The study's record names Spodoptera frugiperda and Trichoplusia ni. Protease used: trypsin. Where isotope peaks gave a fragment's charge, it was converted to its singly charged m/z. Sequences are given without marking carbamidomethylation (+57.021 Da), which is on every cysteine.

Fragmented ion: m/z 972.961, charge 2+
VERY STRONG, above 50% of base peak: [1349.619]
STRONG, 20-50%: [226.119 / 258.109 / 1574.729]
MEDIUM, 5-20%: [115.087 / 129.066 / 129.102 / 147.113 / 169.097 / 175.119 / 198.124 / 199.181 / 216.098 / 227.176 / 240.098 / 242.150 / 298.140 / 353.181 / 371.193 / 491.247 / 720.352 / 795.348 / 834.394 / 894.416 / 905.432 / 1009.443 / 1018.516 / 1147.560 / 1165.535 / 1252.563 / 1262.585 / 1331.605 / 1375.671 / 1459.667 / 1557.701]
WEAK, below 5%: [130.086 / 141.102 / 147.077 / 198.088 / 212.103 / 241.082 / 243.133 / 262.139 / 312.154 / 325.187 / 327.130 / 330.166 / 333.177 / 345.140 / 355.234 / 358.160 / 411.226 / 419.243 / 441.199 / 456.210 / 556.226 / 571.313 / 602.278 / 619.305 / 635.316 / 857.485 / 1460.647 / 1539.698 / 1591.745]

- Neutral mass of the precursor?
  1943.907 Da = 2 × (m/z − 1.00728).

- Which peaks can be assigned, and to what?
  y1 175.119, internal PQ-CO 198.124, internal PQ 226.119, b2-H2O 240.098, b2-NH3 241.082, internal QL 242.150, internal EI 243.133, b2 258.109, internal SEI-H2O 312.154, internal SEI 330.166, b3-H2O 353.181, b3 371.193, y3 419.243, internal PSGVD 456.210, y5 635.316, y6 795.348, y7 894.416, y8 1009.443, y10 1165.535, y11 1252.563, y12-H2O 1331.605, y12 1349.619, y13-H2O 1459.667, y13-NH3 1460.647, y14-NH3 1557.701, y14 1574.729

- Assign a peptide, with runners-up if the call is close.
  EQLPQPSGVDVCSEIMR
Confidence in the match: near certain, 99%

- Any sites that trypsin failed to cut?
  There are none.

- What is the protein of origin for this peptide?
  Tyrosine-protein phosphatase non-receptor type 23 (LOC118273550, A0A9R0EMW0, Spodoptera frugiperda), residues 160 to 176; it is shared, with other genes numbering 1.

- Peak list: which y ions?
  y1, y3, y5, y6, y7, y8, y10, y11, y12 and y14.

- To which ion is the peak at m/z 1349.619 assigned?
  You are looking at y12 at m/z 1349.619, which corresponds to the last 12 residues (PSGVDVCSEIMR), charge 1+.